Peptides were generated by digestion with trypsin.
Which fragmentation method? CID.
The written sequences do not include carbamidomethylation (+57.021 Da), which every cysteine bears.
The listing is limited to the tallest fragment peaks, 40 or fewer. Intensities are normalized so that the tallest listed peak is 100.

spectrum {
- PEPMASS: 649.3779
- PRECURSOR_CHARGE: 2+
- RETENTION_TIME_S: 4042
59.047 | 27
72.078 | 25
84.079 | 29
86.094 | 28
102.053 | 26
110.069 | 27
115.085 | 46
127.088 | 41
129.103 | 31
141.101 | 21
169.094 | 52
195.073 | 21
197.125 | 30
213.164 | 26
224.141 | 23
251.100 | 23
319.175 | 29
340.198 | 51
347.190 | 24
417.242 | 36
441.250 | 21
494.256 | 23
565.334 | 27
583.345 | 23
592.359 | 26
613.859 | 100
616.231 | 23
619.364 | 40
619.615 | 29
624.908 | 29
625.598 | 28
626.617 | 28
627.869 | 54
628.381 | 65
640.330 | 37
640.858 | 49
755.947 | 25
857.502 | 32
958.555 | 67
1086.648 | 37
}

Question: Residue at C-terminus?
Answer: The residue is arginine (R).

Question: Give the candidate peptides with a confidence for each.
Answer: APK[+43.0058]TDIVIELR, 85%

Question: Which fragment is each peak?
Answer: y10 2+ at 613.859; y8 at 958.555; b2 at 169.094; b3 at 340.198; p-NH3 2+ at 640.858; y3 at 417.242; y7 at 857.502; imm L/I at 86.094; y9 2+ at 565.334; imm E at 102.053; imm V at 72.078; b4 at 441.250; a2 at 141.101